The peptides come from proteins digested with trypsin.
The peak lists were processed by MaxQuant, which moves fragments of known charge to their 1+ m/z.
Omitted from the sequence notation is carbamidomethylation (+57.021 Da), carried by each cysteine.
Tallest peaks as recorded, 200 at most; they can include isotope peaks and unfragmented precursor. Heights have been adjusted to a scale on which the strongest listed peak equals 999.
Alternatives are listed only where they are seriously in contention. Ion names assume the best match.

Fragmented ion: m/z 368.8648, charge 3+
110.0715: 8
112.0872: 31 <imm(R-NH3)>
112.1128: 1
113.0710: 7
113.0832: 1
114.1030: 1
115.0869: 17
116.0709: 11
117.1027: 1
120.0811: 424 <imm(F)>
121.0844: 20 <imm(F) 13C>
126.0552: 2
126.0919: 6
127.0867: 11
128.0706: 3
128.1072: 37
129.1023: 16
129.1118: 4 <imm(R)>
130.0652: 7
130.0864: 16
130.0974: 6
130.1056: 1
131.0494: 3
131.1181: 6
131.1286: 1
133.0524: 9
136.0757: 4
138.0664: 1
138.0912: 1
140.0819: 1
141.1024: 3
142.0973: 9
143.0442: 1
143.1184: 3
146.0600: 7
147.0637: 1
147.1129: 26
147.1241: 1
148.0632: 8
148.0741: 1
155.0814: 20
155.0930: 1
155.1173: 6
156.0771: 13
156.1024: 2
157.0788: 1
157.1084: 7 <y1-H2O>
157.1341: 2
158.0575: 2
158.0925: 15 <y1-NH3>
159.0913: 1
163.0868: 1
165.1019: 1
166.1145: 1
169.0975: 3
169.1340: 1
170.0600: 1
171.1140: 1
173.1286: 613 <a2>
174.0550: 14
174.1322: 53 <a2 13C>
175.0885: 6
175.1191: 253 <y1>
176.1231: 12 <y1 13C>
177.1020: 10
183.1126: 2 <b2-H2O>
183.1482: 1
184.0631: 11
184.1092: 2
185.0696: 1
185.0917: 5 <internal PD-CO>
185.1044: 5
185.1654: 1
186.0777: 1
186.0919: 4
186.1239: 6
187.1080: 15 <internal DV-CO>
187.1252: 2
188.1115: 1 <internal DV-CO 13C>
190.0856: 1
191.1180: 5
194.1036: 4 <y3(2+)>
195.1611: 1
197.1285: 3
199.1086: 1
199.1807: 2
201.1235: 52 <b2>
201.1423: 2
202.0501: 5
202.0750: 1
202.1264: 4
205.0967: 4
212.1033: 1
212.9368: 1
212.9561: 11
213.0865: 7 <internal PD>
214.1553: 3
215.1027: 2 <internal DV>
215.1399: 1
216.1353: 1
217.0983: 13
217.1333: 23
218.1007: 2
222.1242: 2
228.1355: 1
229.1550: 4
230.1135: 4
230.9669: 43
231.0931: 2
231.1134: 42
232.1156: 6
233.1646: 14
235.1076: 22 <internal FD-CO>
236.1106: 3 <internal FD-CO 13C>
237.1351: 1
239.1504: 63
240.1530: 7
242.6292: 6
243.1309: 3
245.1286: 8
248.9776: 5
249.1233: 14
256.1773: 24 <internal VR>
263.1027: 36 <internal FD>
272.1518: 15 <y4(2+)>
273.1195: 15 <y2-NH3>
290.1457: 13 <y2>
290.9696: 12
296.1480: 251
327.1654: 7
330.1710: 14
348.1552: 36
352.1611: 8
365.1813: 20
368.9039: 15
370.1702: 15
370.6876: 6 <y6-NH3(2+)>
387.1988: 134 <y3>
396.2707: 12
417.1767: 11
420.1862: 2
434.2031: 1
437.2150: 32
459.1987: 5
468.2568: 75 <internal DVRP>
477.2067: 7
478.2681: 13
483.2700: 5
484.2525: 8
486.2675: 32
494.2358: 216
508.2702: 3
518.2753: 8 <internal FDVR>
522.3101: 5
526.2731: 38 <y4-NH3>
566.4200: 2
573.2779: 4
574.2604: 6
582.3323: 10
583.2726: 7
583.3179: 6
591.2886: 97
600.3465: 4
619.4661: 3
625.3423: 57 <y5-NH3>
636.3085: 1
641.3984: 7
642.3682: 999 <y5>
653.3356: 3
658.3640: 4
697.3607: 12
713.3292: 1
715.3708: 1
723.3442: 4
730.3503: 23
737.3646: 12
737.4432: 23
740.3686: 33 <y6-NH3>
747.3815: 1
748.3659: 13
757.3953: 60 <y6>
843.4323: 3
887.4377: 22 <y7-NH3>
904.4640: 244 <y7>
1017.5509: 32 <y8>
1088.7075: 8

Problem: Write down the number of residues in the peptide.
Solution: Peptide length = 9 residues.

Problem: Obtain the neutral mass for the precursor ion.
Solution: 1103.573 Da [(m/z − 1.00728) × 3].

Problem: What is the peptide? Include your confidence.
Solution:
1. SLFDVRPDR 0.99

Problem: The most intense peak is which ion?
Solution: m/z 642.3682 is y5: the last 5 residues (VRPDR), charge 1+.

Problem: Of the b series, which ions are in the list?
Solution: b2.

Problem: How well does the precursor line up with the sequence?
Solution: The expected m/z is 368.8647, making the error +0.2 ppm.